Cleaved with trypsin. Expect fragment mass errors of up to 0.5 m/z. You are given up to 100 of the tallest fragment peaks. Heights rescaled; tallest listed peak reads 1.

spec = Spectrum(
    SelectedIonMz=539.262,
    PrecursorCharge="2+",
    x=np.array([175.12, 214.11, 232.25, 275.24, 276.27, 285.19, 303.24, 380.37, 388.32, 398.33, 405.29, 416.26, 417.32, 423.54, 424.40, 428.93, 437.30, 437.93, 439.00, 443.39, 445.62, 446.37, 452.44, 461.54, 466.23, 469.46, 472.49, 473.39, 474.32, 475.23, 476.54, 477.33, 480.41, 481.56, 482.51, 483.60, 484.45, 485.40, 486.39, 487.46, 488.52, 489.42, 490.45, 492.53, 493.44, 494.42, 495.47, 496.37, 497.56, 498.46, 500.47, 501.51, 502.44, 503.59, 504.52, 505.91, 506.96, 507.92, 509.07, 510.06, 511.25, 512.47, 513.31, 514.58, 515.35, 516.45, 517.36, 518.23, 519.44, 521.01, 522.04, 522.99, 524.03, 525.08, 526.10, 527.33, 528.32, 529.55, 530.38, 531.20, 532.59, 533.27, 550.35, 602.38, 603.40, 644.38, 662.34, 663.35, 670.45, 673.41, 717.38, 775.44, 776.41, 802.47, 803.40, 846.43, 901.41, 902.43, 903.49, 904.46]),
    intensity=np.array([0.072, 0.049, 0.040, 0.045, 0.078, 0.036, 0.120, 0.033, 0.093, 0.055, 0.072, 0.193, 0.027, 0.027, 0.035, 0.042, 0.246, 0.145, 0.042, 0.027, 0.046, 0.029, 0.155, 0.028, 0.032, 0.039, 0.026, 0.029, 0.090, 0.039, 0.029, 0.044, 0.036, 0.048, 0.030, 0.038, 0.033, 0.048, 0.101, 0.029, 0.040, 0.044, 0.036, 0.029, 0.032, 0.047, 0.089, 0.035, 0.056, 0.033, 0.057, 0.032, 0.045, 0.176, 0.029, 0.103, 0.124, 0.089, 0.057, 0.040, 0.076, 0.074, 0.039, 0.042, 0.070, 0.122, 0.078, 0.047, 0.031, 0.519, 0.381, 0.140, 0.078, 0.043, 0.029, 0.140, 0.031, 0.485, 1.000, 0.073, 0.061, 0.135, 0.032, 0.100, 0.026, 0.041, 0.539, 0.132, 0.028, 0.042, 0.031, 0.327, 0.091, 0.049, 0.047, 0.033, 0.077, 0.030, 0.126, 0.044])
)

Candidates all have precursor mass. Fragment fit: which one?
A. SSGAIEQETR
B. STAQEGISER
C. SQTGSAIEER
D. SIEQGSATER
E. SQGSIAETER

A = SSGAIEQETR. The matched b and y ions number 17 for A, 7 for B, 5 for C, 9 for D and 7 for E.

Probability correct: 0.99
Fragment matches: b3-H2O at 214.11; a4 at 275.24; y2 at 276.27; b4-H2O at 285.19; b4 at 303.24; b5-H2O at 398.33; y3 at 405.29; b5 at 416.26; b5 isotope at 417.32; y8++ at 452.44; y4-H2O at 515.35; b6-H2O at 527.33; b6-H2O isotope at 528.32; parent-H2O++ at 530.38; y4 at 533.27; y5-H2O at 644.38; y5 at 662.34; y5 isotope at 663.35; b7 at 673.41; y6 at 775.44; y6 isotope at 776.41; b8 at 802.47; y7 at 846.43; y8 or b9 at 903.49